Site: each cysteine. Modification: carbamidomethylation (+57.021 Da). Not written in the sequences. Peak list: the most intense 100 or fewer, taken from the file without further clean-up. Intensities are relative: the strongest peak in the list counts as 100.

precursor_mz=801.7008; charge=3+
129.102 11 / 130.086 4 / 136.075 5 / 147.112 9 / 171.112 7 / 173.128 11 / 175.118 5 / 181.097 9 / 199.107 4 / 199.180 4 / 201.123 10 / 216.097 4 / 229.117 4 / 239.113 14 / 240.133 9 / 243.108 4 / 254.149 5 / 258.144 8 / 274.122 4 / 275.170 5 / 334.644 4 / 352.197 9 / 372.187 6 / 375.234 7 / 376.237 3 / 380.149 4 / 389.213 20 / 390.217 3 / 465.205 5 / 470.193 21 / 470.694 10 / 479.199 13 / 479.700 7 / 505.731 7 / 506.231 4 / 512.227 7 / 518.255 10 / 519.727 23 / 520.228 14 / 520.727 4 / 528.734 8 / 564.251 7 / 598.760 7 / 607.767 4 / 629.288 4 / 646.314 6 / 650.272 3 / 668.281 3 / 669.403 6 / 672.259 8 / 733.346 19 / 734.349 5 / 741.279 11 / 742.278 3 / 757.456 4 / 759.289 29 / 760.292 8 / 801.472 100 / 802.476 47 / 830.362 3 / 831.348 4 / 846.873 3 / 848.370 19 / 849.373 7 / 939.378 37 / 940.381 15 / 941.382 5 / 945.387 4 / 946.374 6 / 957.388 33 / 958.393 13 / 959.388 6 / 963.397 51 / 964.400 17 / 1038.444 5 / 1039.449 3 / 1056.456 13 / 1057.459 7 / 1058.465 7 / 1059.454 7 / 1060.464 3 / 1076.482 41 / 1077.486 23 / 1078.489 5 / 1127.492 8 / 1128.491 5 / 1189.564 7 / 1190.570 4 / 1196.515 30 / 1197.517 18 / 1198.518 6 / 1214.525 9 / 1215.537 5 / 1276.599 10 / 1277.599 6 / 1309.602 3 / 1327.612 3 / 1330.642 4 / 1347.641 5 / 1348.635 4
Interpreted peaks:
y1 +K 147.112
y2 +Q 275.170
y3 +N 389.213
y4 +E 518.255
y5 +Q 646.314
y6 +S 733.346
y7 +D 848.370
y8 +D 963.397
y9 +L 1076.482
y10 +L 1189.564
y11 +S 1276.599
y12 +A 1347.641
b2 +TH 239.113
b3 +L 352.197
b4 +C 512.227
b5 +C 672.259
b6 +S 759.289
b6^2+ 380.149
b8 +PT 957.388
b8^2+ 479.199
b9 +V 1056.456
b9^2+ 528.734
b10 +A 1127.492
b10^2+ 564.251
b11 +S 1214.525
b11^2+ 607.767
b12 +L 1327.612
y1-H2O 129.102
y1-NH3 130.086
y2-NH3 258.144
y3-NH3 372.187
y5-NH3 629.288
y7-H2O 830.362
y7-NH3 831.348
y8-H2O 945.387
y8-NH3 946.374
y9-H2O 1058.465
y9-NH3 1059.454
b6-H2O 741.279
b8-H2O 939.378
b8-H2O^2+ 470.193
b9-H2O 1038.444
b9-H2O^2+ 519.727
b11-H2O 1196.515
b11-H2O^2+ 598.760
b12-H2O 1309.602
int. VA 171.112
int. TV-CO 173.128
int. PT-H2O 181.097
int. PT 199.107
int. TV 201.123
int. SQ 216.097
int. LD 229.117
int. NQ 243.108
int. LC 274.122
y3 isotope 390.217
b8-H2O^2+ isotope 470.694
b8^2+ isotope 479.700
b9-H2O^2+ isotope 520.228
b9-H2O^2+ 2nd isotope 520.727
y6 isotope 734.349
b6-H2O isotope 742.278
b6 isotope 760.292
y7 isotope 849.373
b8-H2O isotope 940.381
b8-H2O 2nd isotope 941.382
b8 isotope 958.393
y8 isotope 964.400
b9-H2O isotope 1039.449
b9 isotope 1057.459
y9-NH3 isotope 1060.464
y9 isotope 1077.486
y9 2nd isotope 1078.489
b10 isotope 1128.491
y10 isotope 1190.570
b11-H2O isotope 1197.517
b11-H2O 2nd isotope 1198.518
b11 isotope 1215.537
y11 isotope 1277.599
y12 isotope 1348.635
Candidate: THLCCSPTVASLLDDSQENQK
Match confidence: very strong
Could also be: none found
Chemical formula: C97H159N29O38S2; Calculated mass: 2402.0842 Da; Cleavages seen: 18 of 20; Protein's organism: Homo sapiens; Order not shown by the fragments: T1-H2, P7-T8

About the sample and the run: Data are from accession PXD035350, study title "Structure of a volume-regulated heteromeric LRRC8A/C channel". Organisms in this study: Homo sapiens and Mus musculus. Proteins were proteolysed with trypsin. MS instrument: Orbitrap Exploris 480.